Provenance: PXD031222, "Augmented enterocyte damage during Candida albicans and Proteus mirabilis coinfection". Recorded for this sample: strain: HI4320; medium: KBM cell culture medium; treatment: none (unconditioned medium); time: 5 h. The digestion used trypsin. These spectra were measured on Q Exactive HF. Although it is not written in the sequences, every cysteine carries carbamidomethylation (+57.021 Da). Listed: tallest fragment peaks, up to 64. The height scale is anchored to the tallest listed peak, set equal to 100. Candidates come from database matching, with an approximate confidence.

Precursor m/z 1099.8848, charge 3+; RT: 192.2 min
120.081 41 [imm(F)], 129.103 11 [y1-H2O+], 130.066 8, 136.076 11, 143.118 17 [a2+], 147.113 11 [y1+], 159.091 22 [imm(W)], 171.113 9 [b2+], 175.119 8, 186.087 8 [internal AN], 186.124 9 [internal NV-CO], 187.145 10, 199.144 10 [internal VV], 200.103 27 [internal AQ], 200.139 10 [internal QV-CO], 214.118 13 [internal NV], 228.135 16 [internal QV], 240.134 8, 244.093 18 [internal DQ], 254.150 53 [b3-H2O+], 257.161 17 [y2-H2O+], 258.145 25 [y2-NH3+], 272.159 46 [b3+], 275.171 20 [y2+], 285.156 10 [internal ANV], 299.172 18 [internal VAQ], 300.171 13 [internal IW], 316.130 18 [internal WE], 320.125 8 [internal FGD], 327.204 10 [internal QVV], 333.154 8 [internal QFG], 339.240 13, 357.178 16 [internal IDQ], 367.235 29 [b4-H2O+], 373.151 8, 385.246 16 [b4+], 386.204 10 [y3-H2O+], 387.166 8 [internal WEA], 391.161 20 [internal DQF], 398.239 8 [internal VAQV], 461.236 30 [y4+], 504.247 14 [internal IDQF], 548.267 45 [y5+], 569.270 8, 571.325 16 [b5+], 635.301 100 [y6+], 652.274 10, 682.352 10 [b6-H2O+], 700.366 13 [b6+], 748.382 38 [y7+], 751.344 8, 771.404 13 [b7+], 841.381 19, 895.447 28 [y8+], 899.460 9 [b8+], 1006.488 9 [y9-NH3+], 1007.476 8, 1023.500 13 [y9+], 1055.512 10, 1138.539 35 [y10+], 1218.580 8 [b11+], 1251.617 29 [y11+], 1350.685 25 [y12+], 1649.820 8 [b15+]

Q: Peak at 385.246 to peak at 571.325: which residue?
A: The difference is 186.079, which corresponds to tryptophan (W), residue mass 186.079.

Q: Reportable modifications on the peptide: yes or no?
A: No, none to report.

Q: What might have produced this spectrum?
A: GLTIWEAQFGDFANVAQVVIDQFISSGEQK
Match confidence: 0.99

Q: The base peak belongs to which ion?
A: Ion y6+ is the peak at m/z 635.301: the last 6 residues (SSGEQK), charge 1+.

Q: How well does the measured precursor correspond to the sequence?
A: Theory gives m/z 1099.8857; the error is then -0.8 ppm.

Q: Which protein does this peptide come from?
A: 2-oxoglutarate dehydrogenase E1 component (sucA, B4ESQ9, Proteus mirabilis), residues 679 to 708.

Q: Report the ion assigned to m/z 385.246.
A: What appears at m/z 385.246 is b4+, namely the first 4 residues (GLTI), charge 1+.